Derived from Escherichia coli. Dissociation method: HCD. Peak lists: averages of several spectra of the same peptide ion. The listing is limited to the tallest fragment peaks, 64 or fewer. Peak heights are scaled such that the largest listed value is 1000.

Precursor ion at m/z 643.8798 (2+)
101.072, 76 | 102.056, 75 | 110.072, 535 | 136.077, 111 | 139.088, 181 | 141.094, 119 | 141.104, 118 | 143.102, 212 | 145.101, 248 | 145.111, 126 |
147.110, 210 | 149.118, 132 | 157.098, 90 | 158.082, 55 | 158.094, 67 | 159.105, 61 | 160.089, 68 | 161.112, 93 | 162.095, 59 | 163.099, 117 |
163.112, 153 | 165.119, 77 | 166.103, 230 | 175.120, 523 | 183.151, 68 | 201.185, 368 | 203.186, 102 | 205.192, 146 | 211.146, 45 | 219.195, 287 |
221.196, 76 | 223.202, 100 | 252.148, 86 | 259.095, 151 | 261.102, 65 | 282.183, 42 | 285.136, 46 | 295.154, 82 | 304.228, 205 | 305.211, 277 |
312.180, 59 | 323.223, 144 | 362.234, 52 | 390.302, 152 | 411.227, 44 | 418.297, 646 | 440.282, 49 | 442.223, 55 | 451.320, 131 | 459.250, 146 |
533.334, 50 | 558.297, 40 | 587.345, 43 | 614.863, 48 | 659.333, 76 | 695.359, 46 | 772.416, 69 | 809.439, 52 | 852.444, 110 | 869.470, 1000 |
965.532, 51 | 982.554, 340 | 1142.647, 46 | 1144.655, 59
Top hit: [iTRAQ8plex]-LPLAEFHR [firm]
Chemical formula: C53[13C]7H95N16[15N]O14 | Matched intensity: 43% | Backbone bonds with an ion: 6 of 7 | Protein match: Peptidase B (pepB, P37095) | Order not fixed by the main ion series: A4-E5
Labelled peaks: 175.12 y1; 312.18 y2; 459.25 y3; 659.33 y5; 772.42 y6; 869.47 y7; 418.30 b1; 158.09 y1-NH3; 295.15 y2-NH3; 442.22 y3-NH3; 852.44 y7-NH3; 390.30 a1; 282.18 int. PLA; 411.23 int. PLAE; 558.30 int. PLAEF; 695.36 int. PLAEFH; 102.06 imm E; 110.07 imm H; 305.21 intact tag